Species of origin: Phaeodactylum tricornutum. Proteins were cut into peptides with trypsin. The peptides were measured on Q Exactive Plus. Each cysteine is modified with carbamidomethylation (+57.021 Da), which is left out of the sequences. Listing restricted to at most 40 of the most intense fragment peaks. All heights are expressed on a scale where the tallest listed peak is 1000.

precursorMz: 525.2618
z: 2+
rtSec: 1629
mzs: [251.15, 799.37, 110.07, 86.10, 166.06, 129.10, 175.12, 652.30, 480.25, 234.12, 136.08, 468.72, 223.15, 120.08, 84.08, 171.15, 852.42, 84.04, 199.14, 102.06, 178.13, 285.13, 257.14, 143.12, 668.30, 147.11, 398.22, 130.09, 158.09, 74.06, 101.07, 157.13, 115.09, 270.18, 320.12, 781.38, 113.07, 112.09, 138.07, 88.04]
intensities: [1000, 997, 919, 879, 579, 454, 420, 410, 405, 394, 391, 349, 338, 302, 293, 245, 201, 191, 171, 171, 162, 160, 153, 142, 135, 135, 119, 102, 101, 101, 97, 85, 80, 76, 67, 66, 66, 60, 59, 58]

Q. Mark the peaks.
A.
y1: 175.12
y4: 480.25
y6: 652.30
y7: 799.37
y8^2: 468.72
b2: 251.15
b3: 398.22
y1-NH3: 158.09
a2: 223.15
int. HF-CO: 257.14
int. HF: 285.13
int. FGD: 320.12
imm. L/I: 86.10
imm. D: 88.04
imm. H: 110.07
imm. R-NH3: 112.09
imm. F: 120.08
imm. Y: 136.08

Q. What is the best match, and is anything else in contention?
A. LHFGDYAAR
How sure: secure, 99%
Further peaks fit a co-eluting peptide: VVALSGGYER (2+, m/z 525.78): b2 199.14, b3 270.18, y6 668.30, y7 781.38, y8 852.42